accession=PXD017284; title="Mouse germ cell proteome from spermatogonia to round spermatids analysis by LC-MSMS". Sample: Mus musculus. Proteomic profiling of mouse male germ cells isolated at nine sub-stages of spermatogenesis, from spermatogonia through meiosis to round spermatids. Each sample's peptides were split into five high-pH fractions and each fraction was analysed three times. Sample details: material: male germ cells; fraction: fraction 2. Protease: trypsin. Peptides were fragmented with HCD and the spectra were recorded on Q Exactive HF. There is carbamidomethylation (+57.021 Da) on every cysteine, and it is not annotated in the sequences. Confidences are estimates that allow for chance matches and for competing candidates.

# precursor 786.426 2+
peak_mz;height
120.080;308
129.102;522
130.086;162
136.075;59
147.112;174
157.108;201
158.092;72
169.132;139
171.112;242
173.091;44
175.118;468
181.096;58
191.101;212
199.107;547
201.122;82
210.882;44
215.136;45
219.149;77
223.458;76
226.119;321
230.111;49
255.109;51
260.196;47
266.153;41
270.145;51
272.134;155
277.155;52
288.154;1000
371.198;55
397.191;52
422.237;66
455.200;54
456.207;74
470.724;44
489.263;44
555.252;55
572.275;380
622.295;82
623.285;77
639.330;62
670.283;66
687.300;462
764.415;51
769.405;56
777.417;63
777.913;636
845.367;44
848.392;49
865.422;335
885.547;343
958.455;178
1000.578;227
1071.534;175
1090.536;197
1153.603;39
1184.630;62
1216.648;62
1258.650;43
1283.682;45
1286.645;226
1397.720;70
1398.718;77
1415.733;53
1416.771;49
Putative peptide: RQATDDASLLIVNR, 0.99
Theoretical neutral mass: 1570.8427 Da
Matched intensity: 40%
Backbone bonds with an ion: 10 of 13
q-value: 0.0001
Protein match: E3 ubiquitin-protein ligase BRE1A (Rnf20, Q5DTM8)
Location: 82-95
Organism: Mus musculus
Neutral mass: 1570.837 Da
Residues whose order the peaks leave open: Q2-A3, T4-D5, A7-S8
What each peak is:
y1	175.12
y8	885.55
y9	1000.58
y11	1216.65
y13	1415.73
b5	572.28
b6	687.30
b8	845.37
b9	958.46
b10	1071.53
b11	1184.63
b12	1283.68
b13	1397.72
y1-H2O	157.11
y1-NH3	158.09
y2-NH3	272.13
y3-NH3	371.20
y13-NH3	1398.72
b5-NH3	555.25
b6-NH3	670.28
b9-H2O++	470.72
parent-H2O++	777.42
parent-NH3++	777.91